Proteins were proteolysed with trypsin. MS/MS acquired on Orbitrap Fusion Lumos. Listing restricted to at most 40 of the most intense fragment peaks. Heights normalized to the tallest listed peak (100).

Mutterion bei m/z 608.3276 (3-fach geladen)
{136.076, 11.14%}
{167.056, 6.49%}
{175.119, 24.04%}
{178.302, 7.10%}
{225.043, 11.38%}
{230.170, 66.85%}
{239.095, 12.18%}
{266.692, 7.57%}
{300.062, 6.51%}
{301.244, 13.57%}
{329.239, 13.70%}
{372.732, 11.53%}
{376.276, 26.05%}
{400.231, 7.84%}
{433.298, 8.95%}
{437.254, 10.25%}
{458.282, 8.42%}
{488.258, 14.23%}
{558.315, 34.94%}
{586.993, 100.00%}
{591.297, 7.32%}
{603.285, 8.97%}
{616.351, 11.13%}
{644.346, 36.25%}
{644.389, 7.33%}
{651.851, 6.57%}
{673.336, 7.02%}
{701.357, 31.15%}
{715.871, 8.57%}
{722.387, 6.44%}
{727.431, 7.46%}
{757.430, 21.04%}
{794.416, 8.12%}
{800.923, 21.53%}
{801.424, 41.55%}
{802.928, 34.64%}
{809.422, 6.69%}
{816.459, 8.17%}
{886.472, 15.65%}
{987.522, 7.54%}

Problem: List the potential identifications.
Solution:
1) (+229.16)-VEGELEEM(+15.99)ERK(+229.16) (prob. 99%)

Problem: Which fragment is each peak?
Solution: 376.276 y1 | 266.692 y2^2+ | 329.239 b1 | 458.282 b2 | 644.346 b4 | 757.430 b5 | 886.472 b6 | 644.389 y3-NH3 | 301.244 a1 | 616.351 a4 | 586.993 precursor-CH4SO^3+ | 230.170 whole tag

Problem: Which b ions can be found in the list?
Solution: b1, b2, b4, b5 and b6.

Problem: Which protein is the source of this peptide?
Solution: Myosin-10 (Myh10, Q61879), residues 871 to 881.

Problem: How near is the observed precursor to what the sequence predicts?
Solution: The calculated m/z comes out at 608.3255, for an error of +3.4 ppm.

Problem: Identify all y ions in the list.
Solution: y1 and y2.